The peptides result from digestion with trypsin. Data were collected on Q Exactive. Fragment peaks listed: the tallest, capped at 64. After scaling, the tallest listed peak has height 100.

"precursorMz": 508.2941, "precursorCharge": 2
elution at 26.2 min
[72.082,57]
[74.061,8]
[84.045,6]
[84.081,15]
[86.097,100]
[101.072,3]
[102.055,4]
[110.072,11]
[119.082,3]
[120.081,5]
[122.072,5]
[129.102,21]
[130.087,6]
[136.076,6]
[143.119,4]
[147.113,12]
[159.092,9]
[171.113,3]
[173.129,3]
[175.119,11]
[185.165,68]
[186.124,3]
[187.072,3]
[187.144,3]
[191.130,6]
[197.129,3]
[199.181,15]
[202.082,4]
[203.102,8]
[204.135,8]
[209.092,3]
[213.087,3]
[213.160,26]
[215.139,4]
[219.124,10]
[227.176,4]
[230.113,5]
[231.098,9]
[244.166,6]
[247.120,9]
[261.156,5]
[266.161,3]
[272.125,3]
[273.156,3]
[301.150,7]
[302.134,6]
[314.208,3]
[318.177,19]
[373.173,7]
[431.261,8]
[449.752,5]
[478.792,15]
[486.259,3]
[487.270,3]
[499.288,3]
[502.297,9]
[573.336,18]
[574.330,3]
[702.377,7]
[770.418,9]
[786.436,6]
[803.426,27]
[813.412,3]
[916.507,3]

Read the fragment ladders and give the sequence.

Given a precursor m/z of 508.2941 and a charge of 2+, the neutral mass equals 1014.574 Da.

Reading from the C-terminal end, the y series starts at water plus a proton (19.018):
y1 147.113: +128.095 = K
y2 204.135: +57.022 = G
y3 318.177: +114.042 = N
y4 431.261: +113.084 = L/I
y5 502.297: +71.036 = A
y6 573.336: +71.039 = A
y7 702.377: +129.041 = E
y8 803.426: +101.049 = T
y9 916.507: +113.081 = L/I
Last y ion to whole peptide (MH+): 99.07 = V

b ions read from the N-terminal end; the starting point is a proton (1.007):
b2 213.160: +212.153 = a gap, perhaps L/I + V
b3 314.208: +101.048 = T

The match is the peptide VLTEAAINGK. Its calculated mass is 1014.571 Da. These steps cannot tell L from I.

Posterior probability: 0.99
Identified fragments: imm V (72.08); imm T (74.06); imm E-H2O (84.05); imm K-NH3 (84.08); imm L/I (86.10); imm E (102.06); y1-H2O (129.10); y1-NH3 (130.09); y1 (147.11); a2 (185.17); y2-H2O (186.12); int LT-CO (187.14); int LT-H2O (197.13); int TE-CO (203.10); y2 (204.14); int TE-H2O (213.09); b2 (213.16); int LT (215.14); int TE (231.10); int EAA (272.13); y3-NH3 (301.15); int TEA (302.13); b3 (314.21); y3 (318.18); int TEAA (373.17); y4 (431.26); y9-H2O++ (449.75); p-H2O++ (499.29); y5 (502.30); y6 (573.34); y7 (702.38); y8 (803.43); y9 (916.51)